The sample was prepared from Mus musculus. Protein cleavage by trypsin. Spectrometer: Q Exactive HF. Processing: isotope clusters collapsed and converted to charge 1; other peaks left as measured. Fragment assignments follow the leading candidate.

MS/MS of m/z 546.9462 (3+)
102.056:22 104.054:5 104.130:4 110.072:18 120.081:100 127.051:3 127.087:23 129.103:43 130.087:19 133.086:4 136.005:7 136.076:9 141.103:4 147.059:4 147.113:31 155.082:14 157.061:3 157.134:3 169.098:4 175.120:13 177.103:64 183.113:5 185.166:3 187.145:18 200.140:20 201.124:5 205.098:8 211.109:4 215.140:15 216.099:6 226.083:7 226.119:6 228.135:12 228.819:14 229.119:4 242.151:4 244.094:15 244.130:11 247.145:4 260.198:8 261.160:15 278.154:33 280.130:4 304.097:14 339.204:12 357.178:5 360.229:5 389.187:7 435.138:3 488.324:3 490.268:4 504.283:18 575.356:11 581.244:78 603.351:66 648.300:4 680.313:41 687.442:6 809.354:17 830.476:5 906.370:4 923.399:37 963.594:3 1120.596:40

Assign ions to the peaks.
147.113 y1 +K | 278.154 y2 +M | 211.109 y3²⁺ +E(me) | 581.244 y4 +C(cam) | 680.313 y5 +V | 809.354 y6 +E | 923.399 y7 +N | 244.130 b2 +DK | 504.283 b4 +LF | 603.351 b5 +V | 830.476 b7 +IN | 129.103 y1-H2O | 130.087 y1-NH3 | 906.370 y7-NH3 | 226.119 b2-H2O | 339.204 b3-H2O | 575.356 a5 | 200.140 internal IN-CO | 201.124 internal EV-CO | 216.099 internal NE-CO | 226.083 internal NE-H2O | 228.135 internal IN | 229.119 internal EV | 244.094 internal NE | 247.145 internal FV | 261.160 internal LF | 304.097 internal C(cam)E(me) | 357.178 internal INE | 360.229 internal LFV | 435.138 internal C(cam)E(me)M | 488.324 internal KLFV | 102.056 immonium E | 104.054 immonium M | 120.081 immonium F

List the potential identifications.
DKLFVINEVC(cam)E(me)MK
Confidence in the match: strong

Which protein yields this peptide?
Ribosome biogenesis protein BRX1 homolog (Brix1, Q9DCA5), residues 98 to 110.

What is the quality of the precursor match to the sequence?
The m/z should be 546.9458 in theory, so the error is +0.7 ppm.

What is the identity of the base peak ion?
Peak at m/z 120.081, assigned immonium F: the immonium ion of phenylalanine.

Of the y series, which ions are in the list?
y1, y2, y3, y4, y5, y6 and y7.